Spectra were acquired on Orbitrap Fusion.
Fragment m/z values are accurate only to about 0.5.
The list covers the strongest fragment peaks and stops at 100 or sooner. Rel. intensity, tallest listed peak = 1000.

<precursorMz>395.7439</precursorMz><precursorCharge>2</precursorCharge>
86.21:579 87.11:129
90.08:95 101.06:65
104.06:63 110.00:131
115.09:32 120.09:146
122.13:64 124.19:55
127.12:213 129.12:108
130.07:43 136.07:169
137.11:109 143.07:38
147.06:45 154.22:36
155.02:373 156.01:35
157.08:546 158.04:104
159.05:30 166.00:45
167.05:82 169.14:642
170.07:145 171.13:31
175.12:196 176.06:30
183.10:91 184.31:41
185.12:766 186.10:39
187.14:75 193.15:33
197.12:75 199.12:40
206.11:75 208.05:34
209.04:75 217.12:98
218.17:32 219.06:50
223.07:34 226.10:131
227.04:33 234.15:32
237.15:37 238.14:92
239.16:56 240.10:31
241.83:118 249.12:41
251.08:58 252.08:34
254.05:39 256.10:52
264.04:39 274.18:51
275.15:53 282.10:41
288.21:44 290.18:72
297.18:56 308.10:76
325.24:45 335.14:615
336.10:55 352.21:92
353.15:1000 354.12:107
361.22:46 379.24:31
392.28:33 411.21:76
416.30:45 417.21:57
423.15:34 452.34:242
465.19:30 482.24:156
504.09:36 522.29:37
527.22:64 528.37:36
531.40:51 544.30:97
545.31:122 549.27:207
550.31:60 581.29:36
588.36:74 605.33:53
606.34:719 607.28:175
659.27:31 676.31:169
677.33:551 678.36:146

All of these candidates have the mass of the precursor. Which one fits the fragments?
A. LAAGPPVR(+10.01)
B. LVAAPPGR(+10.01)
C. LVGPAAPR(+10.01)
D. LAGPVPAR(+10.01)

The answer is D.

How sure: 99%
Peak labels:
| m/z | ion |
|---|---|
| 256.10 | y2 |
| 353.15 | y3 |
| 452.34 | y4 |
| 549.27 | y5 |
| 606.34 | y6 |
| 677.33 | y7 |
| 238.14 | y2-H2O |
| 335.14 | y3-H2O |
| 157.08 | a2 |
| 167.05 | b2-H2O or y1-H2O |
| 185.12 | y1 or b2 |
| 354.12 | y3 M+1 |
| 550.31 | y5 M+1 |
| 607.28 | y6 M+1 |
| 678.36 | y7 M+1 |